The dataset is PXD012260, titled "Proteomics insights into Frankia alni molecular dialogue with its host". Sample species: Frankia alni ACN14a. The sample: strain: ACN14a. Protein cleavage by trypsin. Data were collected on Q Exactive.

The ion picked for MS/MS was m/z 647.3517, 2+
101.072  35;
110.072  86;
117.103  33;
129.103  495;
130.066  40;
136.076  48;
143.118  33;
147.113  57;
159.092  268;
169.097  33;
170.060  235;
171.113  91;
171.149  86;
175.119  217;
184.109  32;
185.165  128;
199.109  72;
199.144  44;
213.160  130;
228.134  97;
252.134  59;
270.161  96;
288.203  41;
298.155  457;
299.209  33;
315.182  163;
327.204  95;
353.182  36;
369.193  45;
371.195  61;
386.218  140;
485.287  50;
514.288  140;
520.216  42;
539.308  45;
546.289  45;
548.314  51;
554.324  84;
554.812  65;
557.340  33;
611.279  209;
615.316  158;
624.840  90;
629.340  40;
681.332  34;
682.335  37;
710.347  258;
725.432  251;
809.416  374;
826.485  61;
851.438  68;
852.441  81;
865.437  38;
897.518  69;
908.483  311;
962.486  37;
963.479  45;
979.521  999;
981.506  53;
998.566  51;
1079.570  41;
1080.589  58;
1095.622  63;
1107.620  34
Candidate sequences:
  WKAVVVGSYER (prob. 0.99)
PTMs: none; Molecular formula: C60H92N16O16; Theoretical neutral mass: 1292.6877 Da; Mass error: +0.9 ppm; Bond coverage: 7 of 10; Taxon: Frankia alni; Measured neutral mass: 1292.689 Da; Residues whose order the peaks leave open: G7-E10
Assigned peaks: y9 (979.521) | b2-NH3 (298.155) | y7 (809.416) | y8 (908.483) | imm W (159.092) | y6 (710.347) | y1 (175.119) | y5 (611.279) | b2 (315.182) | b3 (386.218) | int(AV) (171.113) | int(VV-CO) (171.149) | b4 (485.287) | imm Y (136.076) | b3-NH3 (369.193) | int(VV) (199.144) | y9-NH3 (962.486) | y10 (1107.620) | int(KAV) (299.209) | int(AV-CO) (143.118)